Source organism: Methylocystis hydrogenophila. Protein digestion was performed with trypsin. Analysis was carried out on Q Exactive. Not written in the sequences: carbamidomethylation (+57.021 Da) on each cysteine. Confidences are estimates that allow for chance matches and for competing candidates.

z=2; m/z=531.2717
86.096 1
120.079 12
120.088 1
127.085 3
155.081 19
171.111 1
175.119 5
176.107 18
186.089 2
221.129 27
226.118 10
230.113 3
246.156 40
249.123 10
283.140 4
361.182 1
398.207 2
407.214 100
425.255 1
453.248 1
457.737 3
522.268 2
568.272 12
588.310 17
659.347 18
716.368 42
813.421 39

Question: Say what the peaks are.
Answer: 175.12 = y1 +R, 246.16 = y2 +A, 361.18 = y3 +D, 588.31 = y6 +GGL, 659.35 = y7 +A, 716.37 = y8 +G, 813.42 = y9 +P, 407.21 = y9^2+, 457.74 = y10^2+ +T, 249.12 = b2 +FT, 398.21 = y9-H2O^2+, 221.13 = a2, 522.27 = parent-H2O^2+, 155.08 = internal PG, 171.11 = internal GL, 226.12 = internal PGA, 283.14 = internal PGAG, 453.25 = internal PGAGGL, 86.10 = L/I immonium, 120.08 = F immonium

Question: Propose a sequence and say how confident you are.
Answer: FTPGAGGLDAR
Reliability: 99%

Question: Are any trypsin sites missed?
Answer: No, none.